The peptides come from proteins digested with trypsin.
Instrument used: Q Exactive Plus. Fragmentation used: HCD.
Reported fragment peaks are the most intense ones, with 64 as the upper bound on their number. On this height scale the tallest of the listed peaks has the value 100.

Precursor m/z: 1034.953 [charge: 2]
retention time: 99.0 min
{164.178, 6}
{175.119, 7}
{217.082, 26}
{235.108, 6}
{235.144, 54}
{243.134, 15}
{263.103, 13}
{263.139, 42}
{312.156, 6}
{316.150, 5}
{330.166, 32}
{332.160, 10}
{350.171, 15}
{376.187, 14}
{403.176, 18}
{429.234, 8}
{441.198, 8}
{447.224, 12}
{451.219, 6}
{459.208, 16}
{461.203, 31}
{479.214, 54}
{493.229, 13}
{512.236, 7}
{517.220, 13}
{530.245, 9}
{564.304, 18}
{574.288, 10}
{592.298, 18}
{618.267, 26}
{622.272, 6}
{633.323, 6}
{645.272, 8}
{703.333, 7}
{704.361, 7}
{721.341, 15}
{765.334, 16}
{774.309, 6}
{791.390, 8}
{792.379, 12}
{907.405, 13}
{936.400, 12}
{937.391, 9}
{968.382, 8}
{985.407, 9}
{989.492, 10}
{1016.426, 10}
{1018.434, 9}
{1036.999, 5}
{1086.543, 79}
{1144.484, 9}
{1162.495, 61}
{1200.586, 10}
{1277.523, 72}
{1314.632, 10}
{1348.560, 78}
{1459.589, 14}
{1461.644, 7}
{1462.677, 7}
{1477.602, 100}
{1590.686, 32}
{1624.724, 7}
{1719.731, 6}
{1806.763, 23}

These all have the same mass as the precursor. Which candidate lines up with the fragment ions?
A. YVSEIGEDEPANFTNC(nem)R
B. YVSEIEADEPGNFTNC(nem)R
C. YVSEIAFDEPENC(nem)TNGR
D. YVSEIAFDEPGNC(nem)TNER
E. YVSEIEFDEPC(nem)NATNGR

Answer: B

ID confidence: secure, 99%
Annotation: 175.119 y1, 403.176 y2, 517.220 y3, 618.267 y4, 765.334 y5, 936.400 y7, 1162.495 y9, 1277.523 y10, 1348.560 y11, 1477.602 y12, 1590.686 y13, 1719.731 y14, 1806.763 y15, 263.139 b2, 350.171 b3, 479.214 b4, 592.298 b5, 721.341 b6, 792.379 b7, 907.405 b8, 1016.426 y8-NH3, 1144.484 y9-H2O, 1459.589 y12-H2O, 332.160 b3-H2O, 461.203 b4-H2O, 574.288 b5-H2O, 703.333 b6-H2O, 1018.434 b9-H2O, 235.144 a2, 451.219 a4, 564.304 a5, 217.082 int(SE), 243.134 int(EI), 312.156 int(SEI-H2O), 316.150 int(VSE), 330.166 int(SEI), 429.234 int(VSEI), 459.208 int(SEIE)